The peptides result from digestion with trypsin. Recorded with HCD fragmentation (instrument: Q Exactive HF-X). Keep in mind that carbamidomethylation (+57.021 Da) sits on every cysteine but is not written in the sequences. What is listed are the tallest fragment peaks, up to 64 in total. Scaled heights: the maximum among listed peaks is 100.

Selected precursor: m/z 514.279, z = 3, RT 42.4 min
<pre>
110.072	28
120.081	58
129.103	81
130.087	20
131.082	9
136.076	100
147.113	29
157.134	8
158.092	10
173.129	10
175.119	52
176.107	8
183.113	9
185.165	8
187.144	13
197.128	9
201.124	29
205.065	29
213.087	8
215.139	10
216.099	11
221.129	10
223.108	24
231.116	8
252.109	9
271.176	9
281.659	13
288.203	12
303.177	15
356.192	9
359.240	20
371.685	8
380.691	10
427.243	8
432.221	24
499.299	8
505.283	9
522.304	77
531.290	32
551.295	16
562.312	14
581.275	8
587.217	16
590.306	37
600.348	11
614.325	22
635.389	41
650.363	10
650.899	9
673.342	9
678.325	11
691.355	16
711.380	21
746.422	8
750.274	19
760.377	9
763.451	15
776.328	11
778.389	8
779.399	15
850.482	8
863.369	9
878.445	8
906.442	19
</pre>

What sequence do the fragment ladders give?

The uncharged mass of the precursor at m/z 514.279 (3+) is 1539.815 Da.

The y ladder begins at 19.018 (water plus a proton) and is read from the C-terminus:
y1 175.119: +156.101 = R
y2 288.203: +113.084 = L/I
y3 359.240: +71.037 = A
y4 522.304: +163.064 = Y
y5 635.389: +113.085 = L/I
y6 763.451: +128.062 = Q
y7 850.482: +87.031 = S
Step from the final y ion to the whole peptide (MH+): 690.34 = residues not identified by this step

The b ladder begins at 1.007 (a proton) and is read from the N-terminus:
b? 427.243: +426.236 = residues not identified by this step
b? 590.306: +163.063 = Y
b? 691.355: +101.049 = T
b? 778.389: +87.034 = S
b? 906.442: +128.053 = Q

Sequence with mass gaps: <gap 426.236>YTSQLYALR. L stands for leucine or isoleucine, which have the same mass.

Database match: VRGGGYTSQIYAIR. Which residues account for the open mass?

VRGGG accounts for the 426.236 gap (calc. 426.234).
The whole peptide comes to 1539.816 Da, against 1539.815 measured.

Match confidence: very strong
Peak annotations: 175.12 -> y1 | 288.20 -> y2 | 359.24 -> y3 | 522.30 -> y4 | 635.39 -> y5 | 763.45 -> y6 | 850.48 -> y7 | 427.24 -> b5 | 590.31 -> b6 | 691.36 -> b7 | 778.39 -> b8 | 906.44 -> b9 | 158.09 -> y1-NH3 | 271.18 -> y2-NH3 | 505.28 -> y4-NH3 | 746.42 -> y6-NH3 | 120.08 -> b2-NH3++ | 673.34 -> b7-H2O | 760.38 -> b8-H2O | 380.69 -> b8-H2O++ | 562.31 -> a6 | 878.45 -> a9 | 216.10 -> int. SQ | 136.08 -> Imm-Y
Another precursor seems to contribute: NHDGYYLM(ox)VEAGR/3 at m/z 514.23, with 252.11 -> b2 | 303.18 -> y3 | 432.22 -> y4 | 531.29 -> y5 | 678.33 -> y6 | 863.37 -> b7